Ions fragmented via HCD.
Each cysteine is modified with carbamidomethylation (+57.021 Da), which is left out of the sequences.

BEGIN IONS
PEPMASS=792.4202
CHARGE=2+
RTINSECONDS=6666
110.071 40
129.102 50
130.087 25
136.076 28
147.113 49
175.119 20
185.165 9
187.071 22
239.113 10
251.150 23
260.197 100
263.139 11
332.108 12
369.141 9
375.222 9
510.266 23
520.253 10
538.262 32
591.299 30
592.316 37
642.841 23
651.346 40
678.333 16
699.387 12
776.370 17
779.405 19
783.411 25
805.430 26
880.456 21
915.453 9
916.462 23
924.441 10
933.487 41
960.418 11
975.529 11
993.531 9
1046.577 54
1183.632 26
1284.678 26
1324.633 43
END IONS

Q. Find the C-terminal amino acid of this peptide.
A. Lysine (K).

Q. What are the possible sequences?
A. GEITHLQTISEDLK
Estimated probability: 99%
Other contenders: n/a

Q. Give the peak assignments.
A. y2+ 260.197, y9+ 1046.577, y1-H2O+ 129.102, y1+ 147.113, b12+ 1324.633, y8+ 933.487, b6+ 651.346, immonium H 110.071, y10++ 592.316, b5+ 538.262, y5+ 591.299, y7+ 805.430, y11+ 1284.678, y10+ 1183.632, precursor-H2O++ 783.411, y1-NH3+ 130.087, internal HL 251.150, y11++ 642.841, a5+ 510.266, y8-NH3+ 916.462, b2+ 187.071, b8+ 880.456, b7+ 779.405, internal SED 332.108, y12++ 699.387, b9-H2O+ 975.529, internal TH 239.113, b5-H2O+ 520.253, y3+ 375.222, b9+ 993.531

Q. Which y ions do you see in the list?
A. y1, y2, y3, y5, y7, y8, y9, y10, y11 and y12.

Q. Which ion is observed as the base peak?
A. The identity of the m/z 260.197 peak is y2+: the last 2 residues (LK), charge 1+.

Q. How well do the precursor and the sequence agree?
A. The calculated m/z equals 792.4174; accordingly, the error equals +3.5 ppm.

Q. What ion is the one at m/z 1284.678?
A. The annotation at m/z 1284.678 is y11+, which stands for the last 11 residues (THLQTISEDLK), charge 1+.